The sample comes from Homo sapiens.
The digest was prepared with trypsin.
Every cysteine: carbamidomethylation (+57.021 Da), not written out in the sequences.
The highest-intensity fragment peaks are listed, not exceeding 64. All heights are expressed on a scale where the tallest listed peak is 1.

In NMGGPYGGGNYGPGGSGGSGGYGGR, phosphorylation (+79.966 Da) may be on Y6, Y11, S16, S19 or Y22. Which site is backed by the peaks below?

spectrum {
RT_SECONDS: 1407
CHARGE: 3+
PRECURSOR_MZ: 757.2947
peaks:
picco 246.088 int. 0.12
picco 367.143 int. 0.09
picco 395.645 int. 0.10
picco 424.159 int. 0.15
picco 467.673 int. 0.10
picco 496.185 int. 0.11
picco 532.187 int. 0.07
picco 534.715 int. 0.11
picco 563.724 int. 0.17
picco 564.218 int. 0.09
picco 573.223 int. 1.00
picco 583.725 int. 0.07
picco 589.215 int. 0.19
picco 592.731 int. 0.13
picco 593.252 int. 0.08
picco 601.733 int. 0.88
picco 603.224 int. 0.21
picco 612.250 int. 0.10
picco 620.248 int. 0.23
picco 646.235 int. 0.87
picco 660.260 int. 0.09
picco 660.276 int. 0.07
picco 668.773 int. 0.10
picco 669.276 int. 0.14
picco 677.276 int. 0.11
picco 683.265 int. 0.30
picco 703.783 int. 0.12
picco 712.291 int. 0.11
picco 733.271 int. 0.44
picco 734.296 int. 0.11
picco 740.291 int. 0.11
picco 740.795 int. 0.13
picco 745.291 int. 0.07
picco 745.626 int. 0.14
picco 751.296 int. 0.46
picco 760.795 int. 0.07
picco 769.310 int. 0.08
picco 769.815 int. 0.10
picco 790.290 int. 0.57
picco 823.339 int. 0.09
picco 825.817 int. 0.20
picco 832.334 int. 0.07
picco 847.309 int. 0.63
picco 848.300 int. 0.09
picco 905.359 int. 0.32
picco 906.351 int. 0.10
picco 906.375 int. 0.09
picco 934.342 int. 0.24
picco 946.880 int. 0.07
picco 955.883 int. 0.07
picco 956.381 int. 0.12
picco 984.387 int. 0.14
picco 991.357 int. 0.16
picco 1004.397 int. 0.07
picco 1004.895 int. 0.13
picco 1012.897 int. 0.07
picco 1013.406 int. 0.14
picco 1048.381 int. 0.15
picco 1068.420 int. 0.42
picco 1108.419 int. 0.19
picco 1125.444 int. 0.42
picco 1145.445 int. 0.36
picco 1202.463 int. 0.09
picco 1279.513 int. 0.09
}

On the basis of y4 at 532.187, y5 at 589.215 and y6 at 646.235, the site that fits is Y22, not S19. For y6 at 646.235, y8 at 790.290 and y9 at 847.309, Y22 gives a match and placement on S16 gives none. When tested against y13^2 at 573.223, y14^2 at 601.733 and y6 at 646.235, the placement at Y22 holds and the placement at Y11 does not. The modification is located at Y22, i.e. NMGGPYGGGNYGPGGSGGSGGY[+79.9663]GGR.

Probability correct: 99%
Matched peaks: 532.187 y4, 589.215 y5, 646.235 y6, 733.271 y7, 367.143 y7^2, 790.290 y8, 395.645 y8^2, 847.309 y9, 424.159 y9^2, 934.342 y10, 467.673 y10^2, 991.357 y11, 496.185 y11^2, 1048.381 y12, 1145.445 y13, 573.223 y13^2, 1202.463 y14, 601.733 y14^2, 683.265 y15^2, 740.291 y16^2, 825.817 y19^2, 955.883 y21^2, 984.387 y22^2, 1012.897 y23^2, 246.088 b2, 620.248 b6, 677.276 b7, 734.296 b8, 905.359 b10, 1068.420 b11, 1125.444 b12, 1279.513 b14, 564.218 y13-H2O^2, 592.731 y14-H2O^2, 946.880 y21-H2O^2, 1004.397 y23-NH3^2, 603.224 b6-NH3, 1108.419 b12-NH3, 751.296 prec-H2O^3, 740.795 y16^2 isotope, 956.381 y21^2 isotope, 1004.895 y23-NH3^2 isotope, 1013.406 y23^2 isotope